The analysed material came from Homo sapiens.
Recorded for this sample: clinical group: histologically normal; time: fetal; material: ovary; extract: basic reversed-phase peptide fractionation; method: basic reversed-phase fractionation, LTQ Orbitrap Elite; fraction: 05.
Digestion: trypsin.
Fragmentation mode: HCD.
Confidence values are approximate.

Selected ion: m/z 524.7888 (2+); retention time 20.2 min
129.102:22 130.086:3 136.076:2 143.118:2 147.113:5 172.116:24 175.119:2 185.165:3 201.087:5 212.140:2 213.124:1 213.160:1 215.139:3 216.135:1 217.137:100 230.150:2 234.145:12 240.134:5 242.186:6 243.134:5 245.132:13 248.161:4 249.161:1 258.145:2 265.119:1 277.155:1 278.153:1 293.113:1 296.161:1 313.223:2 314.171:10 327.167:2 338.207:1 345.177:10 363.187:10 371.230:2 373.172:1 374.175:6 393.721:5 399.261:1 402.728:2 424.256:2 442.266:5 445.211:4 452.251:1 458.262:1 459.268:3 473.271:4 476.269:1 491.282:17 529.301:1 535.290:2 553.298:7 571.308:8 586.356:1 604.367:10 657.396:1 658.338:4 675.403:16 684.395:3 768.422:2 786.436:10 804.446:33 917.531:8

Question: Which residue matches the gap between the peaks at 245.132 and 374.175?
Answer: Spacing 129.043 -> glutamate (E), residue mass 129.043.

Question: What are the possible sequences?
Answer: MIEAIKESK (99%)

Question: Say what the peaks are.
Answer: 129.10 y1-H2O | 130.09 y1-NH3 | 147.11 y1 | 201.09 EA internal | 215.14 IE-CO internal | 216.14 y2-H2O | 217.14 a2 | 230.15 KE-CO internal | 234.15 y2 | 240.13 KE-H2O internal | 242.19 IK internal | 243.13 IE internal | 245.13 b2 | 258.15 KE internal | 296.16 IEA-H2O internal | 313.22 AIK internal | 314.17 IEA internal | 338.21 y6++ | 345.18 y3-H2O | 363.19 y3 | 371.23 IKE internal | 374.18 b3 | 393.72 y7-H2O++ | 402.73 y7++ | 442.27 EAIK internal | 445.21 b4 | 458.26 IKES internal | 459.27 y8++ | 473.27 y4-H2O | 491.28 y4 | 586.36 y5-H2O | 604.37 y5 | 657.40 y6-H2O | 675.40 y6 | 786.44 y7-H2O | 804.45 y7 | 917.53 y8

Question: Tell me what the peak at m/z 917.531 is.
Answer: Identity of m/z 917.531: y8 - the last 8 residues (IEAIKESK), charge 1+.

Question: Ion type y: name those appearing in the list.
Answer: y1, y2, y3, y4, y5, y6, y7 and y8.

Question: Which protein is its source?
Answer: FACT complex subunit SPT16 (SUPT16H, Q9Y5B9), residues 121 to 129.